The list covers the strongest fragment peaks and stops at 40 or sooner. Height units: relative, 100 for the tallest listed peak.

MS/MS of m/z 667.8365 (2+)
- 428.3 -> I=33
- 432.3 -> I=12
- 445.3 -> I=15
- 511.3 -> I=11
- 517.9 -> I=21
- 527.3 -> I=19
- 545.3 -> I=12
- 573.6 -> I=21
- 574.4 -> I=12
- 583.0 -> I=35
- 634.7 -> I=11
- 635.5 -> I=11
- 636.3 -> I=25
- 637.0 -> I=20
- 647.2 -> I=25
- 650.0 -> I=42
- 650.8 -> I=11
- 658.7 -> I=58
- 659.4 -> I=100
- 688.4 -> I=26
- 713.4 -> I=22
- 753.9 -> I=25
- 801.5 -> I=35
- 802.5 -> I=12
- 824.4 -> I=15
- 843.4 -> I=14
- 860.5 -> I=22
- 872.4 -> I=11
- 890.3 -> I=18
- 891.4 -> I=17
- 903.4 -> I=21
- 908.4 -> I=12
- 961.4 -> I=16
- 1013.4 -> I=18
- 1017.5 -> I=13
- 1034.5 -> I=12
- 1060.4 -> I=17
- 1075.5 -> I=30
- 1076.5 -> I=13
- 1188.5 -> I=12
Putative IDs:
  GLM[Oxidation]SELDQAVQK: almost certain
Formula: C55H95N15O21S | Precursor error: +2.8 ppm | Explained intensity: 37% | Bond coverage: 8 of 11 | Species: Magallana gigas | Precursor neutral mass: 1333.658 Da | Order not fixed by the main ion series: G1-L2, S4-E5, D7-Q8
What each peak is:
658.7  parent-H2O++
583.0  y10++
801.5  y7
428.3  y4-NH3
688.4  y6
647.2  b6
890.3  b8
1060.4  b10
961.4  b9
445.3  y4
1017.5  y9
1188.5  b11
802.5  y7 M+1
872.4  b8-H2O

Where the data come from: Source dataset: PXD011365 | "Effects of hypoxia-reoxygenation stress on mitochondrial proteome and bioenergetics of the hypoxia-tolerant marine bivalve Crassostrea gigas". Derived from Magallana gigas. Conditions of this sample: material: gill mitochondria; extract: phosphoprotein-enriched mitochondrial proteins. Cleaved with trypsin. Fragment tolerance: 0.5 m/z.